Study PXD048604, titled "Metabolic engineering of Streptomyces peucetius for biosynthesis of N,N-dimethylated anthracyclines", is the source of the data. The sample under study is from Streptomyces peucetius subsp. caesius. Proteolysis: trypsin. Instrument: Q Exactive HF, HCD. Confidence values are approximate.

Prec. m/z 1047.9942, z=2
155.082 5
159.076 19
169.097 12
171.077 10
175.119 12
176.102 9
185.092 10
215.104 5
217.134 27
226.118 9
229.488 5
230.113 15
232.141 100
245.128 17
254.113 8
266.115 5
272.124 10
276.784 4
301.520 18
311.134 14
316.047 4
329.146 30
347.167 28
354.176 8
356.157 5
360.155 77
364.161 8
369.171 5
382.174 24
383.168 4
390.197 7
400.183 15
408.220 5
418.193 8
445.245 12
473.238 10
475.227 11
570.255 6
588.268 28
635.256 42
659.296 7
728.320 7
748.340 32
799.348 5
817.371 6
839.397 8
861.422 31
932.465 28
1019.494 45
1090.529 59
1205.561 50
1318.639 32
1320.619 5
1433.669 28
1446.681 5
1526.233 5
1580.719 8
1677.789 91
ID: STTGAPFDLDASALLC(+57.02)QN(+0.98)GR
P(correct): 99%
Molecular formula: C87H139N25O33S
Calculated monoisotopic mass: 2093.9688 Da
Error: +2.4 ppm
Bond coverage: 14 of 19
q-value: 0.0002
Protein match: TerD family protein (OGH68_10695, A0ABY6I595)
Protein positions: 33-52
Identified fragments: 159.076 -> int TG; 169.097 -> int AP; 171.077 -> b2-H2O; 175.119 -> y1; 217.134 -> int PF-CO; 226.118 -> int GAP; 230.113 -> int TGA; 232.141 -> y2; 245.128 -> int PF; 272.124 -> b3-H2O; 329.146 -> b4-H2O; 347.167 -> y3; 360.155 -> int PFD; 390.197 -> a5; 400.183 -> b5-H2O; 418.193 -> b5; 473.238 -> int PFDL; 475.227 -> y4; 588.268 -> int PFDLD; 635.256 -> y5; 748.340 -> y6; 839.397 -> y15²⁺; 861.422 -> y7; 932.465 -> y8; 1019.494 -> y9; 1090.529 -> y10; 1205.561 -> y11; 1318.639 -> y12; 1433.669 -> y13; 1677.789 -> y15